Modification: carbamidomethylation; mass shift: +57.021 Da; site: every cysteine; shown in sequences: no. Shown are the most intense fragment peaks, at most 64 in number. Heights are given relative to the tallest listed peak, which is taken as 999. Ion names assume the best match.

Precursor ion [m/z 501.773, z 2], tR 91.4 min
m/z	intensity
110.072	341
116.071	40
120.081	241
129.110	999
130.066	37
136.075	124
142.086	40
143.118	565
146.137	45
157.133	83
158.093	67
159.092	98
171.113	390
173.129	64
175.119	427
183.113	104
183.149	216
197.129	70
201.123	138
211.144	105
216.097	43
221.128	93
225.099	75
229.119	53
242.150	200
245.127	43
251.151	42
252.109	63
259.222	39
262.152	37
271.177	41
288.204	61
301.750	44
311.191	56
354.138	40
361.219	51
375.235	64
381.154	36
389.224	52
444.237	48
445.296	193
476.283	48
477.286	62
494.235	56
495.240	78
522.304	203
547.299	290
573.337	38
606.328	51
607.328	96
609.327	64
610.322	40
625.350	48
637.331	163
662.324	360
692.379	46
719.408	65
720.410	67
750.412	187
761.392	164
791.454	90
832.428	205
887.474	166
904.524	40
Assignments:
- 143.118: a2
- 158.093: y1-NH3
- 159.092: immonium W
- 171.113: b2
- 175.119: y1
- 242.150: b3
- 245.127: y2-NH3
- 262.152: y2
- 361.219: y3
- 547.299: y4
- 662.324: y5
- 761.392: y6
- 832.428: y7
Putative peptide: GLAVDWVSR
Est. probability: 99%
Mods: none | Elemental formula: C45H71N13O13 | Share of listed intensity explained: 35% | Bonds covered: 7 of 8

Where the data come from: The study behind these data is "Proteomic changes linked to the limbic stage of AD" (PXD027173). The sample derives from Homo sapiens. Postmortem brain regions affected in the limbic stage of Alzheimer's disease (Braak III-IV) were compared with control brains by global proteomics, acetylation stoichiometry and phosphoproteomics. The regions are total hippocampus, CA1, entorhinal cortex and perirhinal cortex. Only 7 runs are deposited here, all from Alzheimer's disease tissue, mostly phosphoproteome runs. Cryostat sections lysed in SDS/DTT, alkylated, ethanol precipitated; lysines chemically acetylated with NAS-d3 for global/acetylome, or Fe(III)-IMAC phosphopeptide enrichment; tryptic digestion; nanoLC C18 on Q Exactive HF-X, top20 or top15 DDA. Experimental condition: material: brain tissue, entorhinal cortex; clinical group: Alzheimer's disease (Braak stage III-IV); extract: NAS-d3 chemical acetylation, unenriched peptides (global proteome and acetylome). Protein digestion was performed with trypsin. Note that fragmentation was by HCD.